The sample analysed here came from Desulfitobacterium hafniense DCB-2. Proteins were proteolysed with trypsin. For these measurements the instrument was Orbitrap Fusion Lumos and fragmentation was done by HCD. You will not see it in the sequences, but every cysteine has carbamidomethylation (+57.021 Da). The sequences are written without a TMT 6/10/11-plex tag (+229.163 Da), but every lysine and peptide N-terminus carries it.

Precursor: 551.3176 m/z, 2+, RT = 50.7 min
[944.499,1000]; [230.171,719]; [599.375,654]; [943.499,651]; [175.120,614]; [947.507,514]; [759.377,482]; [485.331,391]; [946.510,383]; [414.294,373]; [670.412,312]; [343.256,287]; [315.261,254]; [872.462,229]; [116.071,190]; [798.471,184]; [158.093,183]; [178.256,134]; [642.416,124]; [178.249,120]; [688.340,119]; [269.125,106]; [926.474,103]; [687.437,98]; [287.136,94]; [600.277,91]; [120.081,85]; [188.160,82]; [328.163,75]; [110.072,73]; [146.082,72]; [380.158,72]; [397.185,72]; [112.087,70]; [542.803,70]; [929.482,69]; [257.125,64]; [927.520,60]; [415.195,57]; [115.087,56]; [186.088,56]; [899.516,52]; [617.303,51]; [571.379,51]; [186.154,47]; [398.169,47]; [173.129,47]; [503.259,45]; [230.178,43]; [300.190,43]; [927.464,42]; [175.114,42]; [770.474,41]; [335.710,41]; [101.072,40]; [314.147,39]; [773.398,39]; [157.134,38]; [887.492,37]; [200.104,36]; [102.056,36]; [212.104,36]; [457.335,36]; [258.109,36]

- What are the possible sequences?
  LAANAQER
How sure: 99%

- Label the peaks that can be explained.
  m/z 175.12: y1
m/z 503.26: y4
m/z 617.30: y5
m/z 688.34: y6
m/z 759.38: y7
m/z 343.26: b1
m/z 414.29: b2
m/z 485.33: b3
m/z 599.38: b4
m/z 670.41: b5
m/z 798.47: b6
m/z 927.52: b7
m/z 158.09: y1-NH3
m/z 287.14: y2-NH3
m/z 415.20: y3-NH3
m/z 600.28: y5-NH3
m/z 315.26: a1
m/z 457.34: a3
m/z 571.38: a4
m/z 642.42: a5
m/z 770.47: a6
m/z 899.52: a7
m/z 542.80: prec-NH3++
m/z 186.09: int(AN)
m/z 200.10: int(AQ)
m/z 257.13: int(AAN)
m/z 258.11: int(QE)
m/z 314.15: int(NAQ)
m/z 328.16: int(AANA)
m/z 101.07: Imm-Q
m/z 102.06: Imm-E
m/z 112.09: Imm-R-NH3
m/z 230.17: tag ion

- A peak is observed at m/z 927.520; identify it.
  m/z 927.520 = b7; the first 7 residues (LAANAQE), charge 1+.

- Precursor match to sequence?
  Error +5.9 ppm vs. calculated m/z 551.3143.

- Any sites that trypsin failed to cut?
  No.